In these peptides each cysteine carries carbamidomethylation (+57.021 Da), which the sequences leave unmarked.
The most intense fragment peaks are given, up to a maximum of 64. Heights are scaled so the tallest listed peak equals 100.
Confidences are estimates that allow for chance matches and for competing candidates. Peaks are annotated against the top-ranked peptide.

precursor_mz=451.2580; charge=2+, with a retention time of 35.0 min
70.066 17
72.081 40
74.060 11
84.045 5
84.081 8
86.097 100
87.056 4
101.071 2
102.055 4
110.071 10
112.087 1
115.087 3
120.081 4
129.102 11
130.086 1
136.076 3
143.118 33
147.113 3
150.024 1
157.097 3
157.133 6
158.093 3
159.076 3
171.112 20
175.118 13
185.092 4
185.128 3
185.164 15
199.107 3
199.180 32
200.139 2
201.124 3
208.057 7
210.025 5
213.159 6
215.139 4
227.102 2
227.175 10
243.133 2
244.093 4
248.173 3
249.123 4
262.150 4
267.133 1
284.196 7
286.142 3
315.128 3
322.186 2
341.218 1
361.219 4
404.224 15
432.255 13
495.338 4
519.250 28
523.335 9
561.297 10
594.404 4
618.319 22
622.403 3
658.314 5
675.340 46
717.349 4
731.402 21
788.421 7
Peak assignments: 175.118 y1 | 262.150 y2 | 361.219 y3 | 432.255 y4 | 561.297 y5 | 675.340 y6 | 788.421 y7 | 227.175 b2 | 341.218 b3 | 158.093 y1-NH3 | 658.314 y6-NH3 | 199.180 a2 | 143.118 AV-CO internal | 171.112 AV internal | 244.093 NE internal | 315.128 NEA internal | 72.081 immonium V | 84.045 immonium E-H2O | 86.097 immonium L/I | 87.056 immonium N | 102.055 immonium E | 112.087 immonium R-NH3
Call: LLNEAVSR
Conf.: 99%
PTMs: none; Elemental formula: C38H68N12O13; Calculated monoisotopic mass: 900.5029 Da; Intensity explained: 57%; Bond coverage: 7 of 7; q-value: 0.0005

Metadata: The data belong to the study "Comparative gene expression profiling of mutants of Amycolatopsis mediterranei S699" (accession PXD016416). The sample is from Amycolatopsis mediterranei S699. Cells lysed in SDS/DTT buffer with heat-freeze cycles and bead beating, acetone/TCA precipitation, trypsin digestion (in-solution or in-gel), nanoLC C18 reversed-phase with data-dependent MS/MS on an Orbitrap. Conditions of this sample: material: cells. Digestion was done with trypsin. Instrument | Q Exactive.